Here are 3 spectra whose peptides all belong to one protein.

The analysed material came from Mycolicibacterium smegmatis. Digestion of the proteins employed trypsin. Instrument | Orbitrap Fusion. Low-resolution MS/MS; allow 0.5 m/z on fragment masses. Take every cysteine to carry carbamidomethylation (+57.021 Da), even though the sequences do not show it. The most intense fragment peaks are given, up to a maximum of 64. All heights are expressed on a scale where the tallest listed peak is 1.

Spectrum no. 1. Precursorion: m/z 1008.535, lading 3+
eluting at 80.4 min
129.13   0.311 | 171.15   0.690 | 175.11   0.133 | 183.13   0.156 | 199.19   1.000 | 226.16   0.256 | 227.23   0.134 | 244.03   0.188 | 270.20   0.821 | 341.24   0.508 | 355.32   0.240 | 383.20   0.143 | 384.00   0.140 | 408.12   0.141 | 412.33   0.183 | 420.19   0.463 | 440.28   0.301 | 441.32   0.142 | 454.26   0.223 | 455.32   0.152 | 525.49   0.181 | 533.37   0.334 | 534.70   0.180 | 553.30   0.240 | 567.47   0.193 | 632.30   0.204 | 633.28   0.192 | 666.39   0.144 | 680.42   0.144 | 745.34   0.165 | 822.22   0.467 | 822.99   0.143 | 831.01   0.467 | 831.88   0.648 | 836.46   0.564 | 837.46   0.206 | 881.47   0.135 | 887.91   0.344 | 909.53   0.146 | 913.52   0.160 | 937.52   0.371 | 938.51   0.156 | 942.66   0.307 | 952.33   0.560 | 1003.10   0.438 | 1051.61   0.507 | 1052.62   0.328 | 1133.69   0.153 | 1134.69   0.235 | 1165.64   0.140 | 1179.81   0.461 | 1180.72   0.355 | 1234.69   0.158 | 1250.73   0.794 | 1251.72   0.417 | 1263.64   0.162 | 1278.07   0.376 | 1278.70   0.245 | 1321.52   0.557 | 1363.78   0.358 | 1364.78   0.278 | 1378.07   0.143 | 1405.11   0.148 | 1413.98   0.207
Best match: VVALSGGYSRDEANKLLAQNTGVIASFSR, secure, 99%
Peak assignments:
- 175.11: y1
- 567.47: y5
- 680.42: y6
- 836.46: y8
- 937.52: y9
- 1051.61: y10
- 1179.81: y11
- 1250.73: y12
- 1363.78: y13
- 1278.07: y24²⁺
- 1321.52: y25²⁺
- 881.47: y25³⁺
- 1378.07: y26²⁺
- 942.66: y27³⁺
- 199.19: b2
- 270.20: b3
- 383.20: b4
- 553.30: b11²⁺
- 1234.69: b12
- 831.01: b16²⁺
- 887.91: b17²⁺
- 822.22: b16-H2O²⁺
- 171.15: a2
- 355.32: a4
- 837.46: y8 isotope
- 938.51: y9 isotope
- 1052.62: y10 isotope
- 1180.72: y11 isotope
- 1251.72: y12 isotope
- 1364.78: y13 isotope

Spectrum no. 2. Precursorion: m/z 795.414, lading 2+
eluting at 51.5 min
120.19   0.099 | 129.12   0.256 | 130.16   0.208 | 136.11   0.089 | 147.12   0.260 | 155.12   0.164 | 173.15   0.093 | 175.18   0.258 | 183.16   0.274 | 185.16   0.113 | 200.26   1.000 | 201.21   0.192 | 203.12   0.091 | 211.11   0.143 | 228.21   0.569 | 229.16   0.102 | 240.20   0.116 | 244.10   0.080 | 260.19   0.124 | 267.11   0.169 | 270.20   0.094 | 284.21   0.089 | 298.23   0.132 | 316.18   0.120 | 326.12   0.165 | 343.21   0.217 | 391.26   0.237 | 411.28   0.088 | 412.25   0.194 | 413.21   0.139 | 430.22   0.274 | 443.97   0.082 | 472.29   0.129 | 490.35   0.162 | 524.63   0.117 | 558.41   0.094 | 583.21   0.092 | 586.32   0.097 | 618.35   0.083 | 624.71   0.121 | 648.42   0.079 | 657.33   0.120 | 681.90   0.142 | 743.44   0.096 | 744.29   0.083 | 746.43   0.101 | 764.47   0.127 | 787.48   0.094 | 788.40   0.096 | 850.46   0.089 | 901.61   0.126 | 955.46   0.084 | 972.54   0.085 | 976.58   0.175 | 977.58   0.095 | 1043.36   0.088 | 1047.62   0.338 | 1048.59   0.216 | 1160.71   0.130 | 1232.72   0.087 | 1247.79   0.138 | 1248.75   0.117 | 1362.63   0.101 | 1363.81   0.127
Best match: NLDSLADDQKVMLK, secure, 99%
Peak assignments:
- 147.12: y1
- 260.19: y2
- 391.26: y3
- 490.35: y4
- 618.35: y5
- 746.43: y6
- 976.58: y8
- 1047.62: y9
- 1160.71: y10
- 1247.79: y11
- 1362.63: y12
- 681.90: y12²⁺
- 228.21: b2
- 343.21: b3
- 430.22: b4
- 972.54: b9
- 129.12: y1-H2O
- 472.29: y4-H2O
- 211.11: b2-NH3
- 326.12: b3-NH3
- 412.25: b4-H2O
- 955.46: b9-NH3
- 200.26: a2
- 586.32: a6
- 977.58: y8 isotope
- 1048.59: y9 isotope
- 1248.75: y11 isotope

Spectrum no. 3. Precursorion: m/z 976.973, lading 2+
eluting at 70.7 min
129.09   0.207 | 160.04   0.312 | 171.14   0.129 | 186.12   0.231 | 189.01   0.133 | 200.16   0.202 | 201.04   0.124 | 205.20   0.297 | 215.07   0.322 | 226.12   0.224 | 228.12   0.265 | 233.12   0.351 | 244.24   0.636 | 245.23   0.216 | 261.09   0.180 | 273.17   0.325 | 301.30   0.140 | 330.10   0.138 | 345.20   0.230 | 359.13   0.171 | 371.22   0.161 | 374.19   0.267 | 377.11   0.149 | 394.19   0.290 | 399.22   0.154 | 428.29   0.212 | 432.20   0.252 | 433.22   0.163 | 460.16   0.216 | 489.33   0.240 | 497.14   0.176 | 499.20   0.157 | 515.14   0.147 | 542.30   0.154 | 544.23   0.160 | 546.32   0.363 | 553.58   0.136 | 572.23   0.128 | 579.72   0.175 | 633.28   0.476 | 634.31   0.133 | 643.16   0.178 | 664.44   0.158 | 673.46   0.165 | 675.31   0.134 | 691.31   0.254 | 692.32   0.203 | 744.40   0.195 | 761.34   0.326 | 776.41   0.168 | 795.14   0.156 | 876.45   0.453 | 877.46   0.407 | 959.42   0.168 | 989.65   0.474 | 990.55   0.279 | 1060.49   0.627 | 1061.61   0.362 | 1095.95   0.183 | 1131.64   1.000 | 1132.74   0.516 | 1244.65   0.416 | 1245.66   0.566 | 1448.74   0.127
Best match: MTSGQGFIAALDQSGGSTPK, secure, 99%
Peak assignments:
- 244.24: y2
- 345.20: y3
- 432.20: y4
- 489.33: y5
- 546.32: y6
- 633.28: y7
- 761.34: y8
- 876.45: y9
- 989.65: y10
- 1060.49: y11
- 1131.64: y12
- 1244.65: y13
- 1448.74: y15
- 233.12: b2
- 377.11: b4
- 129.09: y1-H2O
- 226.12: y2-H2O
- 744.40: y8-NH3
- 215.07: b2-H2O
- 359.13: b4-H2O
- 544.23: b6-H2O
- 691.31: b7-H2O
- 205.20: a2
- 634.31: y7 isotope
- 990.55: y10 isotope
- 1061.61: y11 isotope
- 1132.74: y12 isotope

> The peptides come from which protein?
Fructose-bisphosphate aldolase class 1 (MSMEG_3507, A0QY23).

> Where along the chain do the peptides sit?
MTSGQGFIAALDQSGGSTPK (10-29), NLDSLADDQKVMLK (201-214), VVALSGGYSRDEANKLLAQNTGVIASFSR (236-264).

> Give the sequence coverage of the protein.
Residue count: 63 covered of 297 total (21%).